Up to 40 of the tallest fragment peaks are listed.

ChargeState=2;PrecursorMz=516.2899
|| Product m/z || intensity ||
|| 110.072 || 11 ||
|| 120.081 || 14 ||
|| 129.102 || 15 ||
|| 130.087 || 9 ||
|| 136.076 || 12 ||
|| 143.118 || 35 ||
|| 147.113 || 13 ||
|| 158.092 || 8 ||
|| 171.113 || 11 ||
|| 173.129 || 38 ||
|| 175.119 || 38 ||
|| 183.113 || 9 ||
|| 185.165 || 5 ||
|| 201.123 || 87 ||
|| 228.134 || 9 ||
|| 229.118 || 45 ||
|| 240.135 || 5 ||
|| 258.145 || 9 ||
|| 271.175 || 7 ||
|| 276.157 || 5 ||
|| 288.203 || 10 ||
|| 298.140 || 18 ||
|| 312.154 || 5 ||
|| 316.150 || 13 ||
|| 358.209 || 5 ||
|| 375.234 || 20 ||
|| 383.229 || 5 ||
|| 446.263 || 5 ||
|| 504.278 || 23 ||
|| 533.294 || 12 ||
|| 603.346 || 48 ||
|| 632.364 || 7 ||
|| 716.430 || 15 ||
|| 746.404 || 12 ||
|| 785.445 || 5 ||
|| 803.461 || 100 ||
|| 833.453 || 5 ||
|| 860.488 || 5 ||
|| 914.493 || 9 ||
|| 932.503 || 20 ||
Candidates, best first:
- VESIVESLR 0.99
Monoisotopic mass: 1030.5659 Da
Share of listed intensity explained: 65%
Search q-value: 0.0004
Neutral mass: 1030.565 Da
Peak labels: y1 = 175.119, y2 = 288.203, y3 = 375.234, y4 = 504.278, y5 = 603.346, y6 = 716.430, y7 = 803.461, y8 = 932.503, b2 = 229.118, b3 = 316.150, y1-NH3 = 158.092, y2-NH3 = 271.175, y3-NH3 = 358.209, y7-H2O = 785.445, y8-H2O = 914.493, b3-H2O = 298.140, a2 = 201.123

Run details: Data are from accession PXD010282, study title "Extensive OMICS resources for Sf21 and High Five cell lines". The study covers Spodoptera frugiperda and Trichoplusia ni. Digestion protease: trypsin. The peak lists were processed by MaxQuant, which moves fragments of known charge to their 1+ m/z.